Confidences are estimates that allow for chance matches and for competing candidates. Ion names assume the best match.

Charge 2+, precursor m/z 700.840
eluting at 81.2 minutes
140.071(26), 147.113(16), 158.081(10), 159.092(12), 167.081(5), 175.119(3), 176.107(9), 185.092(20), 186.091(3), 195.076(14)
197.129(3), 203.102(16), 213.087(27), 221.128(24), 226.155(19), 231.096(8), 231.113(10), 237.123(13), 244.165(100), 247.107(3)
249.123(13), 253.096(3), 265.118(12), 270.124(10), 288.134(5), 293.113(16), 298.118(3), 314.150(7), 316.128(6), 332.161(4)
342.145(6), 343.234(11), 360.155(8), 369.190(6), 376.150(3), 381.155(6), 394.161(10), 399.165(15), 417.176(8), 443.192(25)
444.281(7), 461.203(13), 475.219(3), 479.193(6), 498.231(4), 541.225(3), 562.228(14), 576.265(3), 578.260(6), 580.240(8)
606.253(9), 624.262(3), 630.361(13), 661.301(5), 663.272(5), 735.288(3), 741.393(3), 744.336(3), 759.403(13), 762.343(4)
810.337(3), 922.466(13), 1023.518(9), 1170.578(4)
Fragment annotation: 147.11 is y1 +K, 244.17 is y2 +P, 343.23 is y3 +V, 444.28 is y4 +T, 630.36 is y5 +W, 759.40 is y6 +E, 922.47 is y7 +Y, 1023.52 is y8 +T, 1170.58 is y9 +F, 231.10 is b2 +ET, 226.16 is y2-H2O, 741.39 is y6-H2O, 213.09 is b2-H2O, 360.16 is b3-H2O, 461.20 is b4-H2O, 624.26 is b5-H2O, 203.10 is a2, 197.13 is VP internal, 221.13 is TF-CO internal, 231.11 is TF-H2O internal, 237.12 is TY-CO internal, 247.11 is TY-H2O internal, 249.12 is TF internal, 265.12 is TY internal, 270.12 is WT-H2O internal, 288.13 is WT internal, 293.11 is YE internal, 298.12 is EW-H2O internal, 316.13 is EW internal, 376.15 is TYE-H2O internal, 394.16 is TYE internal, 399.17 is EWT-H2O internal, 417.18 is EWT internal, 479.19 is YEW internal, 541.23 is FTYE internal, 580.24 is TYEW internal, 159.09 is immonium W
Leading candidate: ETFTYEWTVPK (confident)
Molecular formula: C67H93N13O20
Backbone bonds with an ion: 9 of 10
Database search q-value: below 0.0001
Residues whose order the peaks leave open: E1-T2

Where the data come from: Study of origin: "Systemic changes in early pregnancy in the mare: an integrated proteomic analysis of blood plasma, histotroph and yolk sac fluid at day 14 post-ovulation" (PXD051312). Sampled organism(s): Equus caballus. Protein digestion was performed with trypsin. Precursor fragmentation: HCD.